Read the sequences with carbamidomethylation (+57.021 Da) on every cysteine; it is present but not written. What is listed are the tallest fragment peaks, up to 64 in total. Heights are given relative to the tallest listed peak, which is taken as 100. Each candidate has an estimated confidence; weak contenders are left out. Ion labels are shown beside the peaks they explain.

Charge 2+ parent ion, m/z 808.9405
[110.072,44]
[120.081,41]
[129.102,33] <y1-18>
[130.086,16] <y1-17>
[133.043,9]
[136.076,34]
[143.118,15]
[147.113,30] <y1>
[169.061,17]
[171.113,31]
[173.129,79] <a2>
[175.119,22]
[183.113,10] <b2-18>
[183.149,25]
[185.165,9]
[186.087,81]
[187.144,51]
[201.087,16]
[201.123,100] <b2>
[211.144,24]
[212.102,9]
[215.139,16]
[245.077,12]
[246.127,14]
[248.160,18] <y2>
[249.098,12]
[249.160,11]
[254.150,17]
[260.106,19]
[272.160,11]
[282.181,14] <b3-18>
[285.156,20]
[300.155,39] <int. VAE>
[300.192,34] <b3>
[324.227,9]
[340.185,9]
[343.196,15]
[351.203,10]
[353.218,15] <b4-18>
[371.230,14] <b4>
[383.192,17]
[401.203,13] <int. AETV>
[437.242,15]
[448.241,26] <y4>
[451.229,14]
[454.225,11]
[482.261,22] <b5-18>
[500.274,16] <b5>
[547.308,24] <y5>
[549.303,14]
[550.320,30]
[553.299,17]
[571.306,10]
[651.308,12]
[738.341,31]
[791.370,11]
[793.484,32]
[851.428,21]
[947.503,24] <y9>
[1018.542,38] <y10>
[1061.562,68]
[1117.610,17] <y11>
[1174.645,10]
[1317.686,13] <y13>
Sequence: TVVAEVAAETVVAETK, probability 99%
Modifications: none; Theoretical neutral mass: 1615.8669 Da; Error: -0.3 ppm; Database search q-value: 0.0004; Source protein: Claspin (LOC118275288, A0A9R0EW23); Position in protein: 2084-2099; Protein's organism: Spodoptera frugiperda; Measured neutral mass: 1615.866 Da

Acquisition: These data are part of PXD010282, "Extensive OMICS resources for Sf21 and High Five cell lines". The study's record names Spodoptera frugiperda and Trichoplusia ni. Sample details: strain: Sf21; material: cells; extract: tryptic peptides, high pH reversed-phase prefractionated; method: MaxQuant Andromeda peak list, HCD FTMS. Enzyme used for proteolysis: trypsin. Fragment m/z values are singly charged equivalents where a charge could be assigned, and as recorded otherwise.